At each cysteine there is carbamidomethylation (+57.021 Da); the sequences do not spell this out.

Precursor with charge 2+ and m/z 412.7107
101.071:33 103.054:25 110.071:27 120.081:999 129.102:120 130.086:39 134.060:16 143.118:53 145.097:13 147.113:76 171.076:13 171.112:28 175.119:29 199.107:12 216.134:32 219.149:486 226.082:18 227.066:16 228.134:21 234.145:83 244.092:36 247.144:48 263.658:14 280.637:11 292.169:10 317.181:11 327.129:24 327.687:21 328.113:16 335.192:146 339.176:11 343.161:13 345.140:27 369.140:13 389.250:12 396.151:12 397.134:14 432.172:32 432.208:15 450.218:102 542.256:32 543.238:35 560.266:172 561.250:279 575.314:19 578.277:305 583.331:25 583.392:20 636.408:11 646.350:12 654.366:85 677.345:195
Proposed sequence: FVQDTSK 0.99
PTMs: none; Error: -0.9 ppm; Bonds covered: 6 of 6
Labelled peaks: 101.071 = imm Q, 120.081 = imm F, 129.102 = y1-H2O, 130.086 = y1-NH3, 147.113 = y1, 216.134 = y2-H2O, 219.149 = a2, 228.134 = internal VQ, 234.145 = y2, 244.092 = internal QD, 247.144 = b2, 280.637 = y5-H2O++, 317.181 = y3-H2O, 327.129 = internal QDT-H2O, 335.192 = y3, 339.176 = y6++, 343.161 = internal VQD, 345.140 = internal QDT, 432.172 = internal QDTS, 432.208 = y4-H2O, 450.218 = y4, 560.266 = y5-H2O, 561.250 = y5-NH3, 578.277 = y5, 677.345 = y6

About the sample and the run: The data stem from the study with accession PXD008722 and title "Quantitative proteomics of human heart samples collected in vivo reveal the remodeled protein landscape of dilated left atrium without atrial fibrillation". Sample origin: Homo sapiens. Protease: trypsin. Spectra were recorded on Q Exactive using HCD fragmentation.